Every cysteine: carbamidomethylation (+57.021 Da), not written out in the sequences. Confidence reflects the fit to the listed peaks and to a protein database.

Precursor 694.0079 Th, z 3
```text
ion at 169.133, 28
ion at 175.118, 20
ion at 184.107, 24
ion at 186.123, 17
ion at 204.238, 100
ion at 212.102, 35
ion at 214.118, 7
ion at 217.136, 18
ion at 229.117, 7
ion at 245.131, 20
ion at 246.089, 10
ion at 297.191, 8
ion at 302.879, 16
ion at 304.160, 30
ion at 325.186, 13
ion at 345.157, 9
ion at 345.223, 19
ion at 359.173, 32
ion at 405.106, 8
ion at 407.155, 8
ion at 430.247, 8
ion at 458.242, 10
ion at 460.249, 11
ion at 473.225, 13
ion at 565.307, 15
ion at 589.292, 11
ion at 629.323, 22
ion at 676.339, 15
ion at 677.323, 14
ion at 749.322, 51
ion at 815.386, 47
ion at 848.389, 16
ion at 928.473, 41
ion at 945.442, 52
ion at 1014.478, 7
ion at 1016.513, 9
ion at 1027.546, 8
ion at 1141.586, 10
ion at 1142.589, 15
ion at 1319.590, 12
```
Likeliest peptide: (+26)-NALVSHLDGTTPVCEDIGR [85%]
Error: -1.7 ppm
Explained intensity: 37%
Peaks accounted for: y1 at 175.118; y3 at 345.223; y4 at 460.249; y5 at 589.292; y6 at 749.322; y7 at 848.389; y8 at 945.442; y8++ at 473.225; y12 at 1319.590; b2 at 212.102; b3 at 325.186; b10-H2O at 1016.513; a2 at 184.107; a3 at 297.191; int(CED) at 405.106

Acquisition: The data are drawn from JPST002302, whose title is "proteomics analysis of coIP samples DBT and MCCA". This one is from Mus musculus. Experimental condition: genotype: wild type; treatment: anti-MCCA antibody pull-down. The protease used was trypsin. The instrument in this experiment was Q Exactive; ions were fragmented by HCD.